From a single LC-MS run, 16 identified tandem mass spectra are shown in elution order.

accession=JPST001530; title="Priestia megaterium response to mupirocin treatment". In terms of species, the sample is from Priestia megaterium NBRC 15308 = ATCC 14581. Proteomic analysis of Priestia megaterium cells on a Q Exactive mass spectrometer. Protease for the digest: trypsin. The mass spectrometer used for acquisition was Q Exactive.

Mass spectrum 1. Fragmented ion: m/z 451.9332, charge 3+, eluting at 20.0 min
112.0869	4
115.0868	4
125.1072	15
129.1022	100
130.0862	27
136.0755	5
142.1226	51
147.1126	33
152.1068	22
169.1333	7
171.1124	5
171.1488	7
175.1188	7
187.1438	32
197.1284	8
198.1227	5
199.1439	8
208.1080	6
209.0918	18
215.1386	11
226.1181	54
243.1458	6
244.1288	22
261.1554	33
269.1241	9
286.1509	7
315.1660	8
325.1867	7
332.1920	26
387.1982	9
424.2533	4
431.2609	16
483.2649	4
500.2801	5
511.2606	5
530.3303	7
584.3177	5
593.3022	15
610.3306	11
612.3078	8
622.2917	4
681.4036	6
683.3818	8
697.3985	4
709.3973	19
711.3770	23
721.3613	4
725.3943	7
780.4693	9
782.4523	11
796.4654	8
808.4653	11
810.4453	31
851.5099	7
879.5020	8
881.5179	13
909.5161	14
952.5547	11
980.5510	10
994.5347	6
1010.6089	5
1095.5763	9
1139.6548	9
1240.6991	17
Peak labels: 147.1126 y_1 +K; 261.1554 y_2 +N; 332.1920 y_3 +A; 431.2609 y_4 +V; 530.3303 y_5 +V; 1010.6089 y_9; 1139.6548 y_10 +E; 1240.6991 y_11 +T; 215.1386 b_2 +LT; 500.2801 b_4 +ER; 725.3943 b_6 +PQ; 129.1022 y_1-H2O; 130.0862 y_1-NH3; 243.1458 y_2-H2O; 244.1288 y_2-NH3; 315.1660 y_3-NH3; 197.1284 b_2-H2O; 187.1438 a_2; 697.3985 a_6; 325.1867 internal-PQV; 387.1982 internal-TER; 424.2533 internal-PQVV; 511.2606 internal-ERPQ; 112.0869 Imm-R-NH3
Ranking:
1. LTERPQVVVANK, 99%
Share of listed intensity explained: 46%
Cleavages seen: 10 of 11
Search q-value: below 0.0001
Observed mass: 1352.778 Da

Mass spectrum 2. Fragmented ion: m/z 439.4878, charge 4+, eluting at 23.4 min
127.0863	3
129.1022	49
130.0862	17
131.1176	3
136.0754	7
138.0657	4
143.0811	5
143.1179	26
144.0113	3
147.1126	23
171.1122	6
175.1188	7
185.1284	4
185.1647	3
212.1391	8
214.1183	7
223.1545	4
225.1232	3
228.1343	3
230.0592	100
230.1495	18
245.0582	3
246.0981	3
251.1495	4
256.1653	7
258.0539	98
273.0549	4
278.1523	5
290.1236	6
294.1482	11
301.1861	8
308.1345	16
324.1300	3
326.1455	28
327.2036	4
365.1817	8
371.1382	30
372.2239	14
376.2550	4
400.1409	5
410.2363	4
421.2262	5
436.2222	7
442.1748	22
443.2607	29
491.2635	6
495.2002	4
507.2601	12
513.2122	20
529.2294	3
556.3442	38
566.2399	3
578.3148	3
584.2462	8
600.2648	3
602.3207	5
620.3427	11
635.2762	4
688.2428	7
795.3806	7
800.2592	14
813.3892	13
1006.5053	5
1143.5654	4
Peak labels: 147.1126 y_1 +K; 376.2550 y_3 +TK; 578.3148 y_5 +SD; 1006.5053 y_9; 1143.5654 y_10 +H; 171.1122 b_2 +AV; 129.1022 y_1-H2O; 130.0862 y_1-NH3; 143.1179 a_2
Ranking:
1. AVIQTVHGEIESDTKK, 90%
Share of listed intensity explained: 17%
Cleavages seen: 6 of 15
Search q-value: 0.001
Observed mass: 1753.922 Da

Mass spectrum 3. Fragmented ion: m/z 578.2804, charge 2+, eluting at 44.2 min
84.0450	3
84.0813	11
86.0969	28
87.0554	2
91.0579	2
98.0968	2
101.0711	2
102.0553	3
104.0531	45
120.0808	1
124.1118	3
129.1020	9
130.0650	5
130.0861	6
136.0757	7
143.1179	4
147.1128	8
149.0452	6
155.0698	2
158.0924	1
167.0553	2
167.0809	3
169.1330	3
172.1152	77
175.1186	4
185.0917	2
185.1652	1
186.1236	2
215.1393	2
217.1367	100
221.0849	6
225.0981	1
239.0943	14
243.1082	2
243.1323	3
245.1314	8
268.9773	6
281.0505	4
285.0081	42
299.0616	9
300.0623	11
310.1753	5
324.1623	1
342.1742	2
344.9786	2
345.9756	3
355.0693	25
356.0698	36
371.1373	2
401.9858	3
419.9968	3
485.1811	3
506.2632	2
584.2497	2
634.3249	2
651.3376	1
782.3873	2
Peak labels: 147.1128 y_1 +K; 310.1753 y_2 +Y; 651.3376 y_5 +QNV; 782.3873 y_6 +M; 245.1314 b_2 +MI; 129.1020 y_1-H2O; 130.0861 y_1-NH3; 506.2632 y_4-NH3; 634.3249 y_5-NH3; 217.1367 a_2; 342.1742 internal-QNV; 84.0450 Imm-E-H2O; 84.0813 Imm-K-NH3; 86.0969 Imm-L/I; 87.0554 Imm-N; 101.0711 Imm-Q; 102.0553 Imm-E; 104.0531 Imm-M; 136.0757 Imm-Y
Ranking:
1. MIEMQNVYK, 98%
Share of listed intensity explained: 45%
Cleavages seen: 5 of 8
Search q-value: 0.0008
Observed mass: 1154.546 Da

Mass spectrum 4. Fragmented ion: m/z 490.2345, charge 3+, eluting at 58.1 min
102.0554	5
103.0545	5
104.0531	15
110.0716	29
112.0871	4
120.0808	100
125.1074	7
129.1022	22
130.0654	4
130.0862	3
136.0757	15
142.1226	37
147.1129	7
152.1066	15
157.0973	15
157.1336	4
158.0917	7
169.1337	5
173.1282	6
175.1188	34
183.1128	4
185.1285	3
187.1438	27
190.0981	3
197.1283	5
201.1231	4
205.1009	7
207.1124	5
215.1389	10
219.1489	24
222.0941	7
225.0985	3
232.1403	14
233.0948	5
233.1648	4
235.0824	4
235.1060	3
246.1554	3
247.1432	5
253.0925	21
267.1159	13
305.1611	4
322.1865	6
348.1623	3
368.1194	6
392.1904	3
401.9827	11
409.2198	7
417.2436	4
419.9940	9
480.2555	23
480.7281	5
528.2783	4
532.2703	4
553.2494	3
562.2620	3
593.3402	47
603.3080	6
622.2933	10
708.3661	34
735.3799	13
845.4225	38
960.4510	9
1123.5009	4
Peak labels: 175.1188 y_1 +R; 322.1865 y_2 +F; 409.2198 y_3 +S; 480.2555 y_4 +A; 593.3402 y_5 +I; 708.3661 y_6 +D; 845.4225 y_7 +H; 960.4510 y_8 +D; 480.7281 y_8++; 562.2620 y_9++ +Y; 215.1389 b_2 +LT; 158.0917 y_1-NH3; 305.1611 y_2-NH3; 392.1904 y_3-NH3; 197.1283 b_2-H2O; 187.1438 a_2; 157.1336 internal-IA-CO; 185.1285 internal-IA; 205.1009 internal-TM-CO; 207.1124 internal-SF-CO; 225.0985 internal-DH-CO; 233.0948 internal-TM; 235.1060 internal-SF; 253.0925 internal-DH; 368.1194 internal-DHD; 104.0531 Imm-M; 110.0716 Imm-H; 112.0871 Imm-R-NH3; 120.0808 Imm-F; 136.0757 Imm-Y
Ranking:
1. LTMYDHDIASFR, 99%
Share of listed intensity explained: 63%
Cleavages seen: 10 of 11
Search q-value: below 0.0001
Observed mass: 1467.682 Da

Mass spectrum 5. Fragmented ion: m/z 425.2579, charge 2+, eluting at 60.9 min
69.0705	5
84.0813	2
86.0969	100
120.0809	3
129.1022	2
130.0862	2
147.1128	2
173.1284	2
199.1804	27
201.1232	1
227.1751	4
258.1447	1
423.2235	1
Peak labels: 147.1128 y_1 +K; 423.2235 y_3 +FE; 227.1751 b_2 +IL; 129.1022 y_1-H2O; 130.0862 y_1-NH3; 258.1447 y_2-H2O; 199.1804 a_2; 173.1284 internal-LS-CO; 201.1232 internal-LS; 84.0813 Imm-K-NH3; 86.0969 Imm-L/I; 120.0809 Imm-F
Ranking:
1. ILSIFEK, 90%
Share of listed intensity explained: 97%
Cleavages seen: 3 of 6
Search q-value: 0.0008
Observed mass: 848.501 Da

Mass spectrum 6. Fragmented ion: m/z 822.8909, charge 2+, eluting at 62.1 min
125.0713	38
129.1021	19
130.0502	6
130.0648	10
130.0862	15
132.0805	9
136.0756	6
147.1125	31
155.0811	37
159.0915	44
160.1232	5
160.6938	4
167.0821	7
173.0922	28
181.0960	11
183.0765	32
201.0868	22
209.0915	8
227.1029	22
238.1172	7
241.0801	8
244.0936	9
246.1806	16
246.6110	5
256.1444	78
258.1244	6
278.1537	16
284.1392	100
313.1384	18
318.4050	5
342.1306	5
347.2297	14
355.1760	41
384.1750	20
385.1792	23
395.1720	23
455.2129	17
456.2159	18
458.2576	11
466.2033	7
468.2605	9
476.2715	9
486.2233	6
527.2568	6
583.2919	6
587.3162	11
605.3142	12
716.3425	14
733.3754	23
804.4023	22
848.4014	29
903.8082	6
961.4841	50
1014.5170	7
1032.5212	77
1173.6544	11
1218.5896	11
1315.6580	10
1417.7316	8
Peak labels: 147.1125 y_1 +K; 246.1806 y_2 +V; 347.2297 y_3 +T; 476.2715 y_4 +E; 605.3142 y_5 +E; 733.3754 y_6 +Q; 848.4014 y_7 +D; 961.4841 y_8 +L; 1032.5212 y_9 +A; 1218.5896 y_10 +W; 1315.6580 y_11 +P; 201.0868 b_2 +EA; 129.1021 y_1-H2O; 130.0862 y_1-NH3; 458.2576 y_4-H2O; 716.3425 y_6-NH3; 1014.5170 y_9-H2O; 183.0765 b_2-H2O; 173.0922 a_2; 209.0915 internal-EP-H2O; 227.1029 internal-EP; 244.0936 internal-DQ; 256.1444 internal-PW-CO; 258.1244 internal-WA; 284.1392 internal-PW; 355.1760 internal-PWA; 468.2605 internal-PWAL; 486.2233 internal-LDQE; 583.2919 internal-PWALD; 159.0915 Imm-W
Ranking:
1. EAEPWALDQEETVK, 99%
Share of listed intensity explained: 67%
Cleavages seen: 12 of 13
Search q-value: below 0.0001
Observed mass: 1643.767 Da

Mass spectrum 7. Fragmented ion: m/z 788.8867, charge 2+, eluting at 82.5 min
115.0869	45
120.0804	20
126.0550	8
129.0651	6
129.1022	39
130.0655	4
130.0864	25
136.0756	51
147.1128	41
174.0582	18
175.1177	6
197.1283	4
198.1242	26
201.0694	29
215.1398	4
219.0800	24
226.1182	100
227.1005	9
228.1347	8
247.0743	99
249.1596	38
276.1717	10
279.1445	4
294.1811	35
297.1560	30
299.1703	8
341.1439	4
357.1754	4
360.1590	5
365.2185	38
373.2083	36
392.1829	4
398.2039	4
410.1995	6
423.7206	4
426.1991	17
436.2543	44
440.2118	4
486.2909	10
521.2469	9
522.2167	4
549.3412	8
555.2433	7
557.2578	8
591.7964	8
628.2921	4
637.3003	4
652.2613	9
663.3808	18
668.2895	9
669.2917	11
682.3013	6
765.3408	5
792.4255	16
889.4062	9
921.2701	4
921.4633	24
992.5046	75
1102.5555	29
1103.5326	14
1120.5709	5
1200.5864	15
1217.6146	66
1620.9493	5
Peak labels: 147.1128 y_1 +K; 294.1811 y_2 +F; 365.2185 y_3 +A; 436.2543 y_4 +A; 549.3412 y_5 +L; 663.3808 y_6 +N; 792.4255 y_7 +E; 921.4633 y_8 +E; 992.5046 y_9 +A; 1120.5709 y_10 +Q; 1217.6146 y_11 +P; 247.0743 b_2 +MD; 360.1590 b_3 +I; 129.1022 y_1-H2O; 130.0864 y_1-NH3; 276.1717 y_2-H2O; 1102.5555 y_10-H2O; 1103.5326 y_10-NH3; 1200.5864 y_11-NH3; 219.0800 a_2; 198.1242 internal-PQ-CO; 226.1182 internal-PQ; 228.1347 internal-NL; 297.1560 internal-PQA; 299.1703 internal-NLA; 357.1754 internal-ENL; 426.1991 internal-PQAE; 555.2433 internal-PQAEE; 120.0804 Imm-F
Ranking:
1. MDIPQAEENLAAFK, 99%
Share of listed intensity explained: 68%
Cleavages seen: 12 of 13
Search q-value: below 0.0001
Observed mass: 1575.759 Da

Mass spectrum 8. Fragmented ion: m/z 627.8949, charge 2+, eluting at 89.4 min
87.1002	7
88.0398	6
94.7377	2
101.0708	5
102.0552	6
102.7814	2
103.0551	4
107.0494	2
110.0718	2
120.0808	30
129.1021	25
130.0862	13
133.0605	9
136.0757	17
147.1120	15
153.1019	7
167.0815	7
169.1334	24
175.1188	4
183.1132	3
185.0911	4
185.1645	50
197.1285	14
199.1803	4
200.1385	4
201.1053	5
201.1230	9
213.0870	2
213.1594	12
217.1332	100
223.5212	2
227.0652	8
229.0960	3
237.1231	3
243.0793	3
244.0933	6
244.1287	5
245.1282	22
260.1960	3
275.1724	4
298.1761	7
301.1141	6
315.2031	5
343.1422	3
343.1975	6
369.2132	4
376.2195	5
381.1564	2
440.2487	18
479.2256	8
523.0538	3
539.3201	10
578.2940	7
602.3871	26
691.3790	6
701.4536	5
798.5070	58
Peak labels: 147.1120 y_1 +K; 260.1960 y_2 +L; 602.3871 y_6; 701.4536 y_7 +V; 798.5070 y_8 +P; 213.1594 b_2 +IV; 129.1021 y_1-H2O; 130.0862 y_1-NH3; 185.1645 a_2; 244.1287 internal-TAA; 298.1761 internal-PVT; 343.1975 internal-VTAA; 369.2132 internal-PVTA; 440.2487 internal-PVTAA; 539.3201 internal-PVTAAV; 120.0808 Imm-F
Ranking:
1. IVPFPVTAAVLK, 99%
Share of listed intensity explained: 45%
Cleavages seen: 6 of 11
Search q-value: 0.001
Observed mass: 1253.775 Da
Further peaks fit a co-eluting peptide: DQGLTYSPSEIIVCTGAK/3 at m/z 627.98, with 244.0933 b_2; 275.1724 y_3; 301.1141 b_3; 376.2195 y_4; 479.2256 y_5; 578.2940 y_6; 691.3790 y_7

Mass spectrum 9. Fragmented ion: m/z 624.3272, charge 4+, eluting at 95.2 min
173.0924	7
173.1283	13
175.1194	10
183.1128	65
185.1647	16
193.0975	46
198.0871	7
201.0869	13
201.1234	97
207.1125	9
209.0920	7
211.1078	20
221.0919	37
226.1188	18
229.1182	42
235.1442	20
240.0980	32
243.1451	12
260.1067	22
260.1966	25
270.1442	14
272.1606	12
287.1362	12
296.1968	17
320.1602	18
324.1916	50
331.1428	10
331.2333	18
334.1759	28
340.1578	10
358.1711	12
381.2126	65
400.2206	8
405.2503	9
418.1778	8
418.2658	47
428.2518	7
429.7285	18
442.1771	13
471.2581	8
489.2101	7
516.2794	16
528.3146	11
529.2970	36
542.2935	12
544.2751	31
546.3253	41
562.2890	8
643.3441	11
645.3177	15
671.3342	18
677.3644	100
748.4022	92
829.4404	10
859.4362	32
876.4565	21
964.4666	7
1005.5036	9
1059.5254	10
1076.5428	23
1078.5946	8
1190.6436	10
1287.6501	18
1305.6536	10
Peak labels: 260.1966 y_2 +LK; 331.2333 y_3 +A; 418.2658 y_4 +S; 546.3253 y_5 +Q; 677.3644 y_6 +M; 876.4565 y_8 +QA; 1005.5036 y_9 +E; 1076.5428 y_10 +A; 229.1182 b_2 +EV; 562.2890 b_5 +IGY; 1190.6436 b_11; 1305.6536 b_12 +D; 528.3146 y_5-H2O; 529.2970 y_5-NH3; 859.4362 y_8-NH3; 429.7285 y_8-H2O++; 1059.5254 y_10-NH3; 211.1078 b_2-H2O; 324.1916 b_3-H2O; 381.2126 b_4-H2O; 544.2751 b_5-H2O; 643.3441 b_6-H2O; 1287.6501 b_12-H2O; 201.1234 a_2; 173.0924 internal-AE-CO; 193.0975 internal-GY-CO; 201.0869 internal-AE; 221.0919 internal-GY; 243.1451 internal-NK; 260.1067 internal-MQ; 272.1606 internal-SAL; 287.1362 internal-QSA; 320.1602 internal-GYV; 331.1428 internal-QAM; 334.1759 internal-IGY; 358.1711 internal-NKD; 400.2206 internal-QSAL; 418.1778 internal-AMQS; 428.2518 internal-KDLA; 471.2581 internal-NKDL
Ranking:
1. EVIGYVSTVNKDLAEQAMQSALK, 99%
Share of listed intensity explained: 70%
Cleavages seen: 12 of 22
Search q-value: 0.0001
Observed mass: 2493.280 Da

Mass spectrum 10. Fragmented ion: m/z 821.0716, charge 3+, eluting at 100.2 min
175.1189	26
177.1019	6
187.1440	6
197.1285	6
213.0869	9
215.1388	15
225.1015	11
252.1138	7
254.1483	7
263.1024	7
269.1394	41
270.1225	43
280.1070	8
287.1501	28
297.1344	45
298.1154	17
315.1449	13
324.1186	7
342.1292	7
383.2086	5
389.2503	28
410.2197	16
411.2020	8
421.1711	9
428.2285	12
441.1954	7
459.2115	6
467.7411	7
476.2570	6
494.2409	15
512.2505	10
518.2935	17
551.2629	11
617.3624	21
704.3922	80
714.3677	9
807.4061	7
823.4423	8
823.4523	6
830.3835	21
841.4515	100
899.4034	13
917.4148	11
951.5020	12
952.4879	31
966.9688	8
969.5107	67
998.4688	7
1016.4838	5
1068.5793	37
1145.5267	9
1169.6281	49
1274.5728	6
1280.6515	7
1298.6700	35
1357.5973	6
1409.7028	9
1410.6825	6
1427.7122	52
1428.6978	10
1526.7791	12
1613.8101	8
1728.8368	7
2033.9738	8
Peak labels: 175.1189 y_1 +R; 389.2503 y_3 +TI; 518.2935 y_4 +E; 617.3624 y_5 +V; 704.3922 y_6 +S; 841.4515 y_7 +H; 969.5107 y_8 +Q; 1068.5793 y_9 +V; 1169.6281 y_10 +T; 1298.6700 y_11 +E; 1427.7122 y_12 +E; 1526.7791 y_13 +V; 1613.8101 y_14 +S; 807.4061 y_14++; 1728.8368 y_15 +D; 966.9688 y_17++ +GF; 2033.9738 y_18 +T; 315.1449 b_2 +QW; 428.2285 b_3 +L; 823.4423 y_7-H2O; 951.5020 y_8-H2O; 952.4879 y_8-NH3; 476.2570 y_8-H2O++; 1280.6515 y_11-H2O; 1409.7028 y_12-H2O; 1410.6825 y_12-NH3; 297.1344 b_2-H2O; 298.1154 b_2-NH3; 410.2197 b_3-H2O; 411.2020 b_3-NH3; 512.2505 b_4-NH3; 830.3835 b_7-H2O; 917.4148 b_8-H2O; 1016.4838 b_9-H2O; 1145.5267 b_10-H2O; 1274.5728 b_11-H2O; 287.1501 a_2; 187.1440 internal-LT-CO; 197.1285 internal-LT-H2O; 215.1388 internal-LT; 263.1024 internal-FD; 421.1711 internal-TGFD; 459.2115 internal-VEET
Ranking:
1. QWLTGFDSVEETVQHSVETIR, 99%
Share of listed intensity explained: 79%
Cleavages seen: 17 of 20
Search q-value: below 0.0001
Observed mass: 2460.193 Da

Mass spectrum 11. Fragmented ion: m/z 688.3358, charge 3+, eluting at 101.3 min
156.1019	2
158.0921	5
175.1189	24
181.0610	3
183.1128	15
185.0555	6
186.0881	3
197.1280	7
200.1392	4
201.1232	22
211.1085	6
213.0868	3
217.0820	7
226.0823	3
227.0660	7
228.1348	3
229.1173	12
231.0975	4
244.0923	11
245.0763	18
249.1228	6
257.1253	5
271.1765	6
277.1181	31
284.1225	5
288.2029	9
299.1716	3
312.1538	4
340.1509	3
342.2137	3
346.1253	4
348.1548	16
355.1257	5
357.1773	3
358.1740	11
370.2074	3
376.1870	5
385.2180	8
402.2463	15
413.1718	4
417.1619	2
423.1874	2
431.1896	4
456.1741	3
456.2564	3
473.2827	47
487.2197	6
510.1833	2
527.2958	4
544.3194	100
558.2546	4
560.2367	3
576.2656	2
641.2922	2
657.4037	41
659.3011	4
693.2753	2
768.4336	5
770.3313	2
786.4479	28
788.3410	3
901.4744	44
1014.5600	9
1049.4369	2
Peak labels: 175.1189 y_1 +R; 288.2029 y_2 +L; 402.2463 y_3 +N; 473.2827 y_4 +A; 544.3194 y_5 +A; 657.4037 y_6 +I; 786.4479 y_7 +E; 901.4744 y_8 +D; 1014.5600 y_9 +I; 229.1173 b_2 +EV; 376.1870 b_3 +F; 576.2656 b_5 +EA; 1049.4369 b_9; 158.0921 y_1-NH3; 271.1765 y_2-NH3; 385.2180 y_3-NH3; 456.2564 y_4-NH3; 527.2958 y_5-NH3; 768.4336 y_7-H2O; 211.1085 b_2-H2O; 358.1740 b_3-H2O; 487.2197 b_4-H2O; 558.2546 b_5-H2O; 659.3011 b_6-H2O; 788.3410 b_7-H2O; 201.1232 a_2; 186.0881 internal-AN; 200.1392 internal-NL-CO; 213.0868 internal-TE-H2O; 217.0820 internal-ED-CO; 227.0660 internal-ED-H2O; 228.1348 internal-NL; 231.0975 internal-TE; 244.0923 internal-DQ; 245.0763 internal-ED; 249.1228 internal-FE-CO; 257.1253 internal-AAN; 277.1181 internal-FE; 299.1716 internal-ANL; 346.1253 internal-TED; 348.1548 internal-FEA; 357.1773 internal-DQI; 370.2074 internal-IAAN; 417.1619 internal-ATED
Ranking:
1. EVFEATEDQIDEIAANLR, 99%
Share of listed intensity explained: 87%
Cleavages seen: 12 of 17
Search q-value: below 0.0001
Observed mass: 2061.986 Da

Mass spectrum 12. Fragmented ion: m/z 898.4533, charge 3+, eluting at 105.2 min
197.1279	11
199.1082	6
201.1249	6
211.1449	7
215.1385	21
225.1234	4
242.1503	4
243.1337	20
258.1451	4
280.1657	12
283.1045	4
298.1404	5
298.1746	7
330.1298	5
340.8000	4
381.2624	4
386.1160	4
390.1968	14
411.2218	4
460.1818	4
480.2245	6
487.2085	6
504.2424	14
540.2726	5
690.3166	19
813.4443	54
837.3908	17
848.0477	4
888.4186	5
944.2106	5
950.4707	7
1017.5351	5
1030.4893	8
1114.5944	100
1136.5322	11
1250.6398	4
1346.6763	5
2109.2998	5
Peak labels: 390.1968 y_3 +NEK; 504.2424 y_4 +N; 690.3166 y_5 +W; 837.3908 y_6 +F; 950.4707 y_7 +L; 1136.5322 y_9 +GE; 1346.6763 y_11 +PI; 243.1337 b_2 +LE; 258.1451 y_2-H2O; 487.2085 y_4-NH3; 225.1234 b_2-H2O; 888.4186 b_9-H2O; 1030.4893 b_11-H2O; 215.1385 a_2; 242.1503 internal-AAV; 280.1657 internal-ISP-H2O; 298.1746 internal-ISP; 330.1298 internal-EEA
Ranking:
1. LEEAFGTGTAAVISPIGELFWNNEK, 90%
Share of listed intensity explained: 43%
Cleavages seen: 8 of 24
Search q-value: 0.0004
Observed mass: 2692.338 Da

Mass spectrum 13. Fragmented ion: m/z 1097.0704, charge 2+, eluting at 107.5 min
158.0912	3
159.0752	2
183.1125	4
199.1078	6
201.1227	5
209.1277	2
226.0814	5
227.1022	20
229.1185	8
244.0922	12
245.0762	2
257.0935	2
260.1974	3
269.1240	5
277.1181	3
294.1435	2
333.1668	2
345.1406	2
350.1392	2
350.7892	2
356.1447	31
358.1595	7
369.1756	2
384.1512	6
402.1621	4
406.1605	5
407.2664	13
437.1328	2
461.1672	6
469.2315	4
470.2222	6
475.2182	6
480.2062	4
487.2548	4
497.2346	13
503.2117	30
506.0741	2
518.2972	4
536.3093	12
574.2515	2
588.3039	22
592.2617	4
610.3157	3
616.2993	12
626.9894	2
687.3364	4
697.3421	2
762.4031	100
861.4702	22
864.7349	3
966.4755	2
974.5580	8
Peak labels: 260.1974 y_2 +LK; 407.2664 y_3 +F; 536.3093 y_4 +E; 762.4031 y_6 +PE; 861.4702 y_7 +V; 974.5580 y_8 +I; 159.0752 b_2 +GT; 402.1621 b_4 +QD; 518.2972 y_4-H2O; 269.1240 b_3-H2O; 384.1512 b_4-H2O; 497.2346 b_5-H2O; 610.3157 b_6-H2O; 183.1125 internal-LS-H2O; 199.1078 internal-PE-CO; 201.1227 internal-LS; 227.1022 internal-PE; 229.1185 internal-DL; 244.0922 internal-QD; 245.0762 internal-DE; 277.1181 internal-EF; 345.1406 internal-TQD; 356.1447 internal-PEE; 358.1595 internal-DEI; 406.1605 internal-EEF; 503.2117 internal-PEEF; 616.2993 internal-PEEFL
Ranking:
1. GTQDLLSFDEIIVPEEFLK, 90%
Share of listed intensity explained: 78%
Cleavages seen: 8 of 18
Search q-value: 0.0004
Observed mass: 2192.126 Da

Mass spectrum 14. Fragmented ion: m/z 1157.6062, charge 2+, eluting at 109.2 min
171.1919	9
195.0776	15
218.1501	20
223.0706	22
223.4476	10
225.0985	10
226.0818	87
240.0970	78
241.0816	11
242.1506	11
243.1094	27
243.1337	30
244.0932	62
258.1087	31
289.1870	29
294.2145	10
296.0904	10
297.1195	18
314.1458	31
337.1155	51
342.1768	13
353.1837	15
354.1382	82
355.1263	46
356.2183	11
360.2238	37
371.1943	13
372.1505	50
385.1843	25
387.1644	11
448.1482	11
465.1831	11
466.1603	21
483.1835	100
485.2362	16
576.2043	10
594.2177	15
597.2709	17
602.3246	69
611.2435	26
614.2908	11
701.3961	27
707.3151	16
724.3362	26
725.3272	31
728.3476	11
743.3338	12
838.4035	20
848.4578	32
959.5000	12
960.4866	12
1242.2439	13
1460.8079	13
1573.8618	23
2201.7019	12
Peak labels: 218.1501 y_2 +AK; 289.1870 y_3 +A; 360.2238 y_4 +A; 602.3246 y_6 +NQ; 701.3961 y_7 +V; 848.4578 y_8 +F; 258.1087 b_2 +EQ; 372.1505 b_3 +N; 959.5000 y_9-NH3; 240.0970 b_2-H2O; 241.0816 b_2-NH3; 354.1382 b_3-H2O; 355.1263 b_3-NH3; 483.1835 b_4-H2O; 611.2435 b_5-H2O; 226.0818 internal-NE-H2O; 242.1506 internal-QI; 243.1094 internal-QN; 243.1337 internal-IE; 244.0932 internal-NE; 314.1458 internal-NQA; 342.1768 internal-VNQ; 353.1837 internal-EQI-H2O; 356.2183 internal-IIE; 371.1943 internal-EQI; 385.1843 internal-NQAA; 485.2362 internal-NEQI
Ranking:
1. EQNEQIIELLQQFVNQAAAK, 90%
Share of listed intensity explained: 69%
Cleavages seen: 8 of 19
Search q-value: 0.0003
Observed mass: 2313.198 Da

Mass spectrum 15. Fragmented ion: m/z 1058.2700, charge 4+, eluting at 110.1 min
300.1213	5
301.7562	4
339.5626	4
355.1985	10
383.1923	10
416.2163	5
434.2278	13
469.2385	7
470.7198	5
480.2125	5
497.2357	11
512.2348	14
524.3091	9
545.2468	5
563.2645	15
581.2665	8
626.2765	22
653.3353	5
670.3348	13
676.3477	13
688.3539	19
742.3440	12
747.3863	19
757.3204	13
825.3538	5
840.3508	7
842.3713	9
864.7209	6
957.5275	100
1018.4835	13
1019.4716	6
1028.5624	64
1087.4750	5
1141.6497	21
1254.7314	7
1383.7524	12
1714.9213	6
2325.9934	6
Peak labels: 434.2278 y_4; 563.2645 y_5 +E; 676.3477 y_6 +I; 747.3863 y_7 +A; 957.5275 y_9 +PI; 1028.5624 y_10 +A; 1141.6497 y_11 +I; 1254.7314 y_12 +L; 1383.7524 y_13 +E; 1714.9213 y_16 +MTV; 688.3539 b_7; 1018.4835 b_10 +CNL; 416.2163 y_4-H2O; 545.2468 y_5-H2O; 300.1213 b_3-H2O; 670.3348 b_7-H2O; 383.1923 internal-PEGV; 497.2357 internal-PGDNI; 512.2348 internal-PEGVE; 524.3091 internal-PIAIE; 626.2765 internal-PGDNIE
Ranking:
1. TTDVTGICNLPEGVEMVMPGDNIEMTVELIAPIAIEEGTK, 90%
Share of listed intensity explained: 77%
Cleavages seen: 12 of 39
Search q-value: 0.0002
Observed mass: 4229.051 Da

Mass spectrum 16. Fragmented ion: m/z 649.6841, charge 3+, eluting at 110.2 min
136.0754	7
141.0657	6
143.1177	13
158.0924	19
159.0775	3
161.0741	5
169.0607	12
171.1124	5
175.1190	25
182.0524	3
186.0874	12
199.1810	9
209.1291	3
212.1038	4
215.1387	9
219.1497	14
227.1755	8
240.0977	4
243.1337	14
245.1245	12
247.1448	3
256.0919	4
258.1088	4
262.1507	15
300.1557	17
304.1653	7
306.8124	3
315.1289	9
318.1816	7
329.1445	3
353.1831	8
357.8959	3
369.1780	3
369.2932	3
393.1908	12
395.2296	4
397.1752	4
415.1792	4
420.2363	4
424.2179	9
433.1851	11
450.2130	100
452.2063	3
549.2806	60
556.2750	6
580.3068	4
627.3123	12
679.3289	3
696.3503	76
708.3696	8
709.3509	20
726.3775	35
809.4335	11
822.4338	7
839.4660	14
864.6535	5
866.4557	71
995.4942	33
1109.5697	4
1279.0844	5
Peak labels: 175.1190 y_1 +R; 262.1507 y_2 +S; 393.1908 y_3 +M; 450.2130 y_4 +G; 549.2806 y_5 +V; 696.3503 y_6 +F; 809.4335 y_7 +L; 866.4557 y_8 +G; 995.4942 y_9 +E; 186.0874 b_2 +NA; 315.1289 b_3 +E; 556.2750 b_5 +QL; 627.3123 b_6 +A; 726.3775 b_7 +V; 839.4660 b_8 +I; 245.1245 y_2-NH3; 433.1851 y_4-NH3; 679.3289 y_6-NH3; 169.0607 b_2-NH3; 708.3696 b_7-H2O; 709.3509 b_7-NH3; 822.4338 b_8-NH3; 158.0924 a_2; 143.1177 internal-AV-CO; 171.1124 internal-AV; 199.1810 internal-IL-CO; 215.1387 internal-LE-CO; 219.1497 internal-FV-CO; 227.1755 internal-IL; 240.0977 internal-EQ-H2O; 243.1337 internal-LE; 247.1448 internal-FV; 258.1088 internal-EQ; 300.1557 internal-LEG; 304.1653 internal-FVG; 318.1816 internal-GLF; 329.1445 internal-AEQ
Ranking:
1. NAEQLAVILEGLFVGMSR, 99%
Share of listed intensity explained: 87%
Cleavages seen: 15 of 17
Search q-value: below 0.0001
Observed mass: 1946.030 Da